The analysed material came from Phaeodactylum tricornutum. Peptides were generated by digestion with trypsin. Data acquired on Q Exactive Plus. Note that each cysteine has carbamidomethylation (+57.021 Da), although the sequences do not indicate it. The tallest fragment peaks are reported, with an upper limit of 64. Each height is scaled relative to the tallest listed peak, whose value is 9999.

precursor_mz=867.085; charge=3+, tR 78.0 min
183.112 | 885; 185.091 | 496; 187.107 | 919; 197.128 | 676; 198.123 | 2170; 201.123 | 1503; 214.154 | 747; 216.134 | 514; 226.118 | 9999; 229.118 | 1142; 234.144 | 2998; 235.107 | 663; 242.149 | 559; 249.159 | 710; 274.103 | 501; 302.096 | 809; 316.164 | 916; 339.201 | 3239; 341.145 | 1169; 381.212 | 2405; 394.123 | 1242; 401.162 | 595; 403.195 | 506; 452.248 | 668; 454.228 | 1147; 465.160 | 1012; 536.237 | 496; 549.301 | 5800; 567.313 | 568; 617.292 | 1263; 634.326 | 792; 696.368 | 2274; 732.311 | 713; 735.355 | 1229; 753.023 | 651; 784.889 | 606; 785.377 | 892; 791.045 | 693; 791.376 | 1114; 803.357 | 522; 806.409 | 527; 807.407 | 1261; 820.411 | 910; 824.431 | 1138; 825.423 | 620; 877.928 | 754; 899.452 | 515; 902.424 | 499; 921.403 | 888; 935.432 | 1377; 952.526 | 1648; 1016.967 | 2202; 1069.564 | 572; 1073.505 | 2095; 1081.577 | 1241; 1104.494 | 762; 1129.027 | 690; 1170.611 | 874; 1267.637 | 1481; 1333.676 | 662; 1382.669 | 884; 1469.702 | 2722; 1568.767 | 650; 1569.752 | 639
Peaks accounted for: int. PQ (226.118), y5 (549.301), int. PQL (339.201), y2 (234.144), y12 (1469.702), y3 (381.212), y6 (696.368), y17 2+ (1016.967), int. PQ-CO (198.123), y18 2+ (1073.505), y8 (952.526), a2 (201.123), y10 (1267.637), y16 2+ (935.432), int. PQLYD (617.292), y7-NH3 (807.407), int. YDD (394.123), y12 2+ (735.355), int. DPQ (341.145), b4 (454.228), b2 (229.118), y7 (824.431), y20 3+ isotope (791.376), int. YDDA (465.160), int. VS (187.107), int. FPA (316.164), y14 2+ (820.411), y11 (1382.669), int. DDA (302.096), y10 2+ (634.326), y15 2+ (877.928), int. QL-CO (214.154), y20 3+ (791.045), y19-NH3 2+ (1129.027), y4 (452.248), int. FS (235.107), y13 (1568.767), y13 2+ (784.889), int. DDAV (401.162), b5 (567.313), int. QL (242.149), y7-H2O (806.409), y2-H2O (216.134), int. PAFS (403.195)
Call: IDPQLYDDAVSDWEKQFPAFSK (firm)
Monoisotopic mass: 2598.2278 Da
Cleavages seen: 17 of 21
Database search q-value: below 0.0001
Source protein: Early light induced protein (LHL1, B7FNY6)
Location: 38-59
Residues the ladder does not order: I1-D2, P3-Q4, W13-E14, S21-K22